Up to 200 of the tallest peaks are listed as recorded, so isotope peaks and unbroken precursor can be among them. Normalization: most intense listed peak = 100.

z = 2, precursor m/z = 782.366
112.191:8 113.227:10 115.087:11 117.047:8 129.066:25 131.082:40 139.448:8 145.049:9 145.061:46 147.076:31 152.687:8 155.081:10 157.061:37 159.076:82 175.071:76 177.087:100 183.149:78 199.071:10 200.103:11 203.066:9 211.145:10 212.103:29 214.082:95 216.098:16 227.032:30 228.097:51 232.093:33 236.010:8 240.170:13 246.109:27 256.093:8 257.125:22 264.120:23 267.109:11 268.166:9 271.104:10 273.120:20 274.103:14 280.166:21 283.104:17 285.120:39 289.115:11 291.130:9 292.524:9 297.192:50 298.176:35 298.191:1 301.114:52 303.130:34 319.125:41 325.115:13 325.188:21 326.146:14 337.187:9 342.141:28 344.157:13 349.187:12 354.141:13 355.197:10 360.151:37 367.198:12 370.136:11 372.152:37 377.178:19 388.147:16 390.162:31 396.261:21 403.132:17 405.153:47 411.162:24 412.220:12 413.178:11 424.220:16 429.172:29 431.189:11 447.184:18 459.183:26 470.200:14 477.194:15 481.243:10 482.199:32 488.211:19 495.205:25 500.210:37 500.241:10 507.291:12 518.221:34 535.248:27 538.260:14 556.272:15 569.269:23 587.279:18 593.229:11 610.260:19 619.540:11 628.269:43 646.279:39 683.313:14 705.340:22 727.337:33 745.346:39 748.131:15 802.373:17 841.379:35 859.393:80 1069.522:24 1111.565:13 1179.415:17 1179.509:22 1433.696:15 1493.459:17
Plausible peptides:
* SASGSGAQVGGPISSGSSA	very strong
Modified residues: none | Calculated mass: 1562.7172 Da | Share of listed intensity explained: 50% | Bonds covered: 13 of 18 | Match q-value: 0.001 | Source protein: Prelamin-A/C (LMNA, P02545) | Species: Homo sapiens | Observed mass: 1562.717 Da | Order not shown by the fragments: S1-A2, P12-I13, S14-G16, S18-A19
Identified fragments:
a2	131.082
b2	159.076
y2	177.087
internal GGP	212.103
internal SGS-H2O	214.082
internal ASG	216.098
b3-H2O	228.097
internal SGS	232.093
b3	246.109
internal GAQ	257.125
y3	264.120
internal GPI	268.166
internal GSGA	273.120
internal PIS-H2O	280.166
b4-H2O	285.120
internal SGSG	289.115
internal PIS	298.176
b4	303.130
internal SSGS	319.125
internal GGPI	325.188
internal SGAQ	344.157
internal GPIS	355.197
b5-H2O	372.152
b5	390.162
b6-H2O	429.172
b6	447.184
y6-H2O	477.194
y6	495.205
b7-H2O	500.210
b7	518.221
b8-H2O	628.269
b8	646.279
y8	705.340
b9-H2O	727.337
b9	745.346
b10	802.373
b11-H2O	841.379
b11	859.393
b13	1069.522

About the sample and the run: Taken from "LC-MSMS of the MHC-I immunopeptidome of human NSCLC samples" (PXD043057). The sample was prepared from Homo sapiens. Experimental condition: material: lung tumor tissue; clinical group: non-small cell lung carcinoma; extract: MHC class I immunoprecipitation (W6/32), eluted peptides. No protease was added before measurement. Analysis was carried out on orbitrap.